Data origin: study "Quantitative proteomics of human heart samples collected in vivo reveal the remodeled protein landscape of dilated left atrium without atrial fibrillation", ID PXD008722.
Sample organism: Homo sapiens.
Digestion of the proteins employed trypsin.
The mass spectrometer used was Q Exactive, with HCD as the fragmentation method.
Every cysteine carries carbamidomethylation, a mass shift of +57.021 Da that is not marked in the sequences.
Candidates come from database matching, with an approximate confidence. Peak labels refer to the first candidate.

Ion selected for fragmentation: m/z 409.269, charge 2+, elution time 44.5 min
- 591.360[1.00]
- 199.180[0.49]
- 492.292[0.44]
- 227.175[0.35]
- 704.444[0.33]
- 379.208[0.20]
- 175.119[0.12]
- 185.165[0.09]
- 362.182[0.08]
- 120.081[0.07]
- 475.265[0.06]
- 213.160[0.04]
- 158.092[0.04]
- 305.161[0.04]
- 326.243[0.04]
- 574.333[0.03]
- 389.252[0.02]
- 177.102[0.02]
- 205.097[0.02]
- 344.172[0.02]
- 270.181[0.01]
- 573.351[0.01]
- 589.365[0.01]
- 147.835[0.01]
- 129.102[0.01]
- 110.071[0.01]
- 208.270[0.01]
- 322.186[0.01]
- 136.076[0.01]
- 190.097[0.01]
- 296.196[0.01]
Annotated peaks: 175.119 y1 +R, 322.186 y2 +F, 379.208 y3 +G, 492.292 y4 +L, 591.360 y5 +V, 704.444 y6 +L, 227.175 b2 +IL, 326.243 b3 +V, 158.092 y1-17, 305.161 y2-17, 362.182 y3-17, 475.265 y4-17, 574.333 y5-17, 199.180 a2, 177.102 internal GF-28, 185.165 internal LV-28, 205.097 internal GF, 213.160 internal LV, 270.181 internal VLG, 120.081 imm. F
Best hit: ILVLGFR
Match probability: 99%
Modifications: none
Backbone bonds with an ion: 6 of 6
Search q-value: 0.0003
Organism: Homo sapiens
Order taken from the database: none